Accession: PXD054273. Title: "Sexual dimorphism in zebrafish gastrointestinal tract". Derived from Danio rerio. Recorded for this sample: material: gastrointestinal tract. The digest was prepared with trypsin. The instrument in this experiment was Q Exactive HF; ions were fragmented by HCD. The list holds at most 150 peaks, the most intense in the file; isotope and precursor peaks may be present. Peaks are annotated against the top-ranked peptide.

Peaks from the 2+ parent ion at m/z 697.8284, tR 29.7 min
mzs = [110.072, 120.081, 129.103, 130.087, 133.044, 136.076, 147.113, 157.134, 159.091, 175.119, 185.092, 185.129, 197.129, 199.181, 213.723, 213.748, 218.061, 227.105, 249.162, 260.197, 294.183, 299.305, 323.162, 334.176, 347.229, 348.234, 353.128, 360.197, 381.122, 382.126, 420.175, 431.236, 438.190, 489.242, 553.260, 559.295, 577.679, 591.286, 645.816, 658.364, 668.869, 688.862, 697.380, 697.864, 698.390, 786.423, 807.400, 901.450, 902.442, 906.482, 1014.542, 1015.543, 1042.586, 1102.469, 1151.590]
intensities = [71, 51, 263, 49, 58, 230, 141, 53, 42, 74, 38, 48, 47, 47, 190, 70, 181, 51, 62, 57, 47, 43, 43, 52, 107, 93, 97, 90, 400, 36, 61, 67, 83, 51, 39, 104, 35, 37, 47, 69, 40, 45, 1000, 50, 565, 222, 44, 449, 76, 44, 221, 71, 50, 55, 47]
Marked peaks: y1 +R at 175.119, y3 +GQ at 360.197, y4 +A at 431.236, y5 +Q at 559.295, y6 +V at 658.364, y8 +GA at 786.423, y9 +D at 901.450, y10 +L at 1014.542, b2 +C[Carbamidomethyl]G at 218.061, b3 +Y at 381.122, a1 at 133.044, a3 at 353.128, int. GYL at 334.176, immonium Y at 136.076, b3 iso1 at 382.126, y10 iso1 at 1015.543
Call: C[Carbamidomethyl]GYLDGAVQAGQR
Conf.: confident, 99%
Formula: C57H91N19O20S; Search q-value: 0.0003; Source protein: Amine oxidase (si:ch211-127i16.2, A0A8M9Q381); Protein positions: 441-453; Specificity: one end was not made by the enzyme